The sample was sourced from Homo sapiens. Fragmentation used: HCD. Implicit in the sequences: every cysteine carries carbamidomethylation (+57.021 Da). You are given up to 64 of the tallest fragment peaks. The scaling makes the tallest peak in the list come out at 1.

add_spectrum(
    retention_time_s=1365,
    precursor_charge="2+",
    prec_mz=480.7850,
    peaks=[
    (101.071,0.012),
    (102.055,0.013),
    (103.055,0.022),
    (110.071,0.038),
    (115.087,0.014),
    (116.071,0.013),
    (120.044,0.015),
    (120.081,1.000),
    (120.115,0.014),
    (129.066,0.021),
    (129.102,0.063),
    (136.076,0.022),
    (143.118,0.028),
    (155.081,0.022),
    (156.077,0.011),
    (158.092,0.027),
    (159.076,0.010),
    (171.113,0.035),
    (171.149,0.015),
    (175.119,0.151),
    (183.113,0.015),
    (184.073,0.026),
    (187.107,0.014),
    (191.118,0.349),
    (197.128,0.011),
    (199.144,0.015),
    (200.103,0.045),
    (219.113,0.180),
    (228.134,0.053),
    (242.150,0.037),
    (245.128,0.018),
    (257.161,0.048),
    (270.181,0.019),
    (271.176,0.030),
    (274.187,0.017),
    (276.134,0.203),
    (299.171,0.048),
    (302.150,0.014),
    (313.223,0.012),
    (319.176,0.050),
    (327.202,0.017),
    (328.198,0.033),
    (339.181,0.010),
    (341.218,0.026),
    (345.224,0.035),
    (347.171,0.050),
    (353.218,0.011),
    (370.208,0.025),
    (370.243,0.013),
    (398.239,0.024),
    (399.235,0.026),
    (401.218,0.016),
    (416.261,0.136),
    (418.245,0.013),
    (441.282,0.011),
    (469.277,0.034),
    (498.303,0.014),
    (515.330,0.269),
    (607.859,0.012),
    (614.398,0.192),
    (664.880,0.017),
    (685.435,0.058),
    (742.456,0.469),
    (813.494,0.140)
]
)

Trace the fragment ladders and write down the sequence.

The precursor m/z of 480.7850 at charge 2+ translates to a neutral mass of 959.555 Da.

y series, C-terminal end first, starting from the mass of water plus a proton (19.018):
y1 175.119: +156.101 = R
y2 274.187: +99.068 = V
y3 345.224: +71.037 = A
y4 416.261: +71.037 = A
y5 515.330: +99.069 = V
y6 614.398: +99.068 = V
y7 685.435: +71.037 = A
y8 742.456: +57.021 = G
y9 813.494: +71.038 = A
Step from the last y ion to MH+: 147.07 = F

Stepping through the b ions from the N-terminus, beginning from a proton (1.007):
b2 219.113: +218.106 = a gap consistent with A + F
b3 276.134: +57.021 = G
b4 347.171: +71.037 = A

Record: peptide FAGAVVAAVR, matched; mass 959.555 Da, calculated.

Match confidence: 99%
Peak identities:
- y1, 175.119
- y2, 274.187
- y3, 345.224
- y4, 416.261
- y5, 515.330
- y6, 614.398
- y7, 685.435
- y8, 742.456
- y9, 813.494
- b2, 219.113
- b3, 276.134
- b4, 347.171
- y1-NH3, 158.092
- y2-NH3, 257.161
- y3-NH3, 328.198
- y4-NH3, 399.235
- y5-NH3, 498.303
- a2, 191.118
- a4, 319.176
- int AG-CO, 101.071
- int AG, 129.066
- int AV-CO, 143.118
- int AV, 171.113
- int VV-CO, 171.149
- int VV, 199.144
- int AGA, 200.103
- int GAV, 228.134
- int VAA, 242.150
- int AVV, 270.181
- int AGAV, 299.171
- int GAVV, 327.202
- int AVVA, 341.218
- imm(F), 120.081